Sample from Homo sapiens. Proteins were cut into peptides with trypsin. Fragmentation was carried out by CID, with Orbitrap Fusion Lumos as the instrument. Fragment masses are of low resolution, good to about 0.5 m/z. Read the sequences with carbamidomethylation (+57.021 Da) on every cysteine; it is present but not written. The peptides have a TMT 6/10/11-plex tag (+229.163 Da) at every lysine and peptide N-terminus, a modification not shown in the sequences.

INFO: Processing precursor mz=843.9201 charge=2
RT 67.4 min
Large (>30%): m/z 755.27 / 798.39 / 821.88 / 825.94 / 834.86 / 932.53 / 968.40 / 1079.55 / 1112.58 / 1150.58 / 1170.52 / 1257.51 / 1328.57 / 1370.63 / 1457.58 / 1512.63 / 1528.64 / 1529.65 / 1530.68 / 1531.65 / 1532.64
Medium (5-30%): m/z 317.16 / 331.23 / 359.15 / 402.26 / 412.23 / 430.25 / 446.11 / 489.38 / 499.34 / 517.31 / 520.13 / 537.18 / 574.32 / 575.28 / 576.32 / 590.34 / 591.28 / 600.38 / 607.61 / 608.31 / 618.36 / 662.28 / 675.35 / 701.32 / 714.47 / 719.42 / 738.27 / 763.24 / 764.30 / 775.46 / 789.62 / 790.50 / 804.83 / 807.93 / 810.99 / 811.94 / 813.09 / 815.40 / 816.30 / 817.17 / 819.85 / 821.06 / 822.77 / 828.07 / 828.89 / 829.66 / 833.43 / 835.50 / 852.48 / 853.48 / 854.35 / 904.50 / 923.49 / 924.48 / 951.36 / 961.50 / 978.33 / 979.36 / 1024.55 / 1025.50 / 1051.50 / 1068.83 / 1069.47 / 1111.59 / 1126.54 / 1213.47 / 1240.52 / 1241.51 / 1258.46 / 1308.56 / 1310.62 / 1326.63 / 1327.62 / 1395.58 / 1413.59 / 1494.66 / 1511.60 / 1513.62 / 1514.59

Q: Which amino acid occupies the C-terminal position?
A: R, that is, arginine.

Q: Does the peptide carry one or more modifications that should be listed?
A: Nope.

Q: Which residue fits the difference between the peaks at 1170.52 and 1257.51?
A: With a residue mass of 87.03, serine (S) matches the gap of 86.99.

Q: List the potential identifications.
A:
1. SLSTTNVFACSDR, 99%

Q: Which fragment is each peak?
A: [(317.16, "b1"), (359.15, "y3-18"), (402.26, "a2"), (412.23, "b2-18"), (430.25, "b2"), (489.38, "a3"), (499.34, "b3-18"), (517.31, "b3"), (520.13, "y4-17"), (537.18, "y4"), (590.34, "a4"), (600.38, "b4-18"), (608.31, "y5"), (618.36, "b4"), (701.32, "b5-18"), (719.42, "b5"), (738.27, "y6-17"), (755.27, "y6"), (815.40, "b6-18"), (816.30, "b6-18 iso1"), (833.43, "b6"), (834.86, "prec-18^2"), (854.35, "y7"), (904.50, "a7"), (932.53, "b7"), (951.36, "y8-17"), (968.40, "y8"), (1069.47, "y9"), (1079.55, "b8"), (1150.58, "b9"), (1170.52, "y10"), (1240.52, "y11-17"), (1257.51, "y11"), (1258.46, "y11 iso1"), (1310.62, "b10"), (1370.63, "y12"), (1494.66, "b12-18"), (1512.63, "b12"), (1513.62, "b12 iso1")]

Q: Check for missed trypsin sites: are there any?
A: No, none.

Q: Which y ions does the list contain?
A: y4, y5, y6, y7, y8, y9, y10, y11 and y12.

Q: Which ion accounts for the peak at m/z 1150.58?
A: m/z 1150.58 is labelled b9, which refers to the first 9 residues (SLSTTNVFA), charge 1+.